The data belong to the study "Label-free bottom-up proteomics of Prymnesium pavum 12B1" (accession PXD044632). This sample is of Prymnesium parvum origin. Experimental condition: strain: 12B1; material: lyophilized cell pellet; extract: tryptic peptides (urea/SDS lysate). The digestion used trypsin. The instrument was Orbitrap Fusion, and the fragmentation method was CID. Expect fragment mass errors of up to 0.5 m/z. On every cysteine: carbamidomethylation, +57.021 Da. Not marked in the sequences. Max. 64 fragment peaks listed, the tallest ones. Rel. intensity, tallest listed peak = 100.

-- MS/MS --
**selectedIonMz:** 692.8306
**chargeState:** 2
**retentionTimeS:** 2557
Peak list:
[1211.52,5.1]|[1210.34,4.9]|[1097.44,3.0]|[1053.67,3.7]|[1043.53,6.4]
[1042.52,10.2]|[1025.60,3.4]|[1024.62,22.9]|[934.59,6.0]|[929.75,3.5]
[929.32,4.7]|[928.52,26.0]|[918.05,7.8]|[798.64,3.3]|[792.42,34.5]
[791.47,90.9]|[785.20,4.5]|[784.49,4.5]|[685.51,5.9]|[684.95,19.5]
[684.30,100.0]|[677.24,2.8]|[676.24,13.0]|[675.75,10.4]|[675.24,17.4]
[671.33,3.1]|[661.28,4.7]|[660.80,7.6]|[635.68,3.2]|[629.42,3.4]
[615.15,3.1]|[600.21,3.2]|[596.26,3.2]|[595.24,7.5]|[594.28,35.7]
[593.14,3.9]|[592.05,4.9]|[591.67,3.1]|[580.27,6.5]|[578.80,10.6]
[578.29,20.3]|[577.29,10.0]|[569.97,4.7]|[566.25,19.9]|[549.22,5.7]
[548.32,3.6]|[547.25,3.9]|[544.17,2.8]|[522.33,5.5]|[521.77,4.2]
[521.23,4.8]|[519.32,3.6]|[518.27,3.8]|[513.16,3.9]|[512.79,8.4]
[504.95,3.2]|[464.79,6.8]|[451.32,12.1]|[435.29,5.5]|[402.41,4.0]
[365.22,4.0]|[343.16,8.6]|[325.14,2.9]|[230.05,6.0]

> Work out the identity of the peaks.
- 451.32: y3 +YIR
- 580.27: y4 +E
- 791.47: y6 +PN
- 928.52: y7 +H
- 464.79: y7²⁺
- 1042.52: y8 +N
- 521.77: y8²⁺
- 578.29: y9²⁺ +L
- 230.05: b2 +ND
- 343.16: b3 +L
- 594.28: b5 +NH
- 1097.44: b9
- 1024.62: y8-H2O
- 512.79: y8-H2O²⁺
- 325.14: b3-H2O
- 577.29: b5-NH3
- 566.25: a5
- 684.30: prec-H2O²⁺
- 595.24: b5 iso1
- 792.42: y6 iso1
- 929.32: y7 iso1
- 1043.53: y8 iso1

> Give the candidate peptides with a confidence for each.
NDLNHPNEYIR, very strong

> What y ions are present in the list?
y3, y4, y6, y7, y8 and y9.

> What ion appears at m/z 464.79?
You are looking at y7²⁺ at m/z 464.79, which corresponds to the last 7 residues (HPNEYIR), charge 2+.

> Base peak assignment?
m/z 684.30 is labelled prec-H2O²⁺, which refers to the whole peptide after loss of water.